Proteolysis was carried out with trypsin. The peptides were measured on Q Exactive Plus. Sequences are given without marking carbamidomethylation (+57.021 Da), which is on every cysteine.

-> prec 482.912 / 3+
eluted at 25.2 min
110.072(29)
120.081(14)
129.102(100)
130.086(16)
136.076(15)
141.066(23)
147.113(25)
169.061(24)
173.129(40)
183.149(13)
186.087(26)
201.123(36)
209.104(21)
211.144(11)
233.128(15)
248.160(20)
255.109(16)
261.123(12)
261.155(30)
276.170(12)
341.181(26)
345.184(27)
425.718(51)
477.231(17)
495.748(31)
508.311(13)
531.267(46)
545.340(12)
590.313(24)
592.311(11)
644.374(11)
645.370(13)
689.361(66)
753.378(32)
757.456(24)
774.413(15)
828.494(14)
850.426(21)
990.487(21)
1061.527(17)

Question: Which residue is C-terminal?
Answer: Lysine, i.e. K.

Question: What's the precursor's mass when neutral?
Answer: The calculation (m/z − 1.00728) × 3 returns 1445.714 Da.

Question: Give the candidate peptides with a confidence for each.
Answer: ANSLASEEHFITK
Estimated confidence: 0.99

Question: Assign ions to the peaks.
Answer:
mz,ion
147.113,y1
248.160,y2
508.311,y4
645.370,y5
774.413,y6
990.487,y8
495.748,y8^2
1061.527,y9
531.267,y9^2
186.087,b2
129.102,y1-H2O
130.086,y1-NH3
169.061,b2-NH3
255.109,b3-H2O
110.072,H immonium
120.081,F immonium

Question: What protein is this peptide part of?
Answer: Signal transducer and activator of transcription (NEZAVI_LOCUS1269, A0A9P0GXQ9), residues 72 to 84.